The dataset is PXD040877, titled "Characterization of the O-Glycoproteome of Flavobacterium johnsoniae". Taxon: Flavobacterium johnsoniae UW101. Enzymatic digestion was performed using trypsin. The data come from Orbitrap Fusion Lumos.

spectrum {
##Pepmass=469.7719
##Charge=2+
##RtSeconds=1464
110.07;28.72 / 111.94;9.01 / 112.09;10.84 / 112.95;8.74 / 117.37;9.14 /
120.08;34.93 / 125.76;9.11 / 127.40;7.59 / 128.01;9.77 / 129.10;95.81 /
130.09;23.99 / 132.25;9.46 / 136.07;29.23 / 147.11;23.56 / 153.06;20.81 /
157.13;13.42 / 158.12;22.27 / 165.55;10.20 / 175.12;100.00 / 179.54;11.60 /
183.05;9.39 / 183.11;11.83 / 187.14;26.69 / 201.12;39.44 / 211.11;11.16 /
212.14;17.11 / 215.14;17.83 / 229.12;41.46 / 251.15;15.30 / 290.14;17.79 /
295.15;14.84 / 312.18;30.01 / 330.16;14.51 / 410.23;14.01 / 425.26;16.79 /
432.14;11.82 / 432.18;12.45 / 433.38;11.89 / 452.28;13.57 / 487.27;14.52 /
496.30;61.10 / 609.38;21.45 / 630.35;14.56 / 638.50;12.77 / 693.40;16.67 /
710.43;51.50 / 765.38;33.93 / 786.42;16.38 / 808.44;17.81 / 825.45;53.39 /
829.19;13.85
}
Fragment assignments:
imm. H: 110.07
imm. R-NH3: 112.09
y(1): 175.12
int. TL-CO: 187.14
a(2): 201.12
b(2)-H2O: 211.11
int. TL: 215.14
b(2): 229.12
int. IH: 251.15
y(2)-NH3: 295.15
y(2): 312.18
b(3): 330.16
y(3): 425.26
y(4): 496.30
y(5): 609.38
y(6)-NH3: 693.40
y(6): 710.43
y(7): 825.45
Candidate: IDTLAIHR, 0.99
Modifications: none; Theoretical neutral mass: 937.5345 Da; Error: -5.6 ppm; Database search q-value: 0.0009; Protein match: Nucleoid-associated protein (Fjoh_4924, A5FA46); Position in protein: 9-16; Precursor neutral mass: 937.529 Da; Cleavage: one end was not made by the enzyme; Order not fixed by the main ion series: none